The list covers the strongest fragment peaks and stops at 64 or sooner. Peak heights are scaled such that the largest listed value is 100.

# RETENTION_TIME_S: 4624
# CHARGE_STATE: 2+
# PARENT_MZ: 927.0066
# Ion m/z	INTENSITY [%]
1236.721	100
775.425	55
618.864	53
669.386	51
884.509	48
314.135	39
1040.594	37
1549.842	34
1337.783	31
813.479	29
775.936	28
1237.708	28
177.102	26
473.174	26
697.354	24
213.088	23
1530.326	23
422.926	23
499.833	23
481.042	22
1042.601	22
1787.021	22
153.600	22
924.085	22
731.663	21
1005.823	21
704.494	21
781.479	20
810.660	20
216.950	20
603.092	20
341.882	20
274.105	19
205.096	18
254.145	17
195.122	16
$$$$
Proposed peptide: GFVPDTPVGVAHFLLQR
Probability correct: 0.99
Modified residues: none
Elemental formula: C87H133N23O22
Monoisotopic mass: 1851.9996 Da
Precursor error: -0.5 ppm
Share of listed intensity explained: 52%
Cleavages seen: 7 of 16
From protein: IQ motif and SEC7 domain-containing protein 1 (Iqsec1, Q8R0S2)
Protein positions: 548-564
Species: Mus musculus
Neutral mass: 1851.999 Da
Interpreted peaks: 177.10 a_2, 205.10 b_2, 213.09 internal PD, 314.14 internal PDT, 618.86 y_11 2+, 669.39 y_12 2+, 775.43 y_14 2+, 813.48 y_6, 884.51 y_7, 1040.59 y_9, 1236.72 y_11, 1337.78 y_12, 1549.84 y_14

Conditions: The sample material stems from Mus musculus. The sample: strain: CD-1 IGS. Protease used: trypsin. Instrument used: Orbitrap Fusion.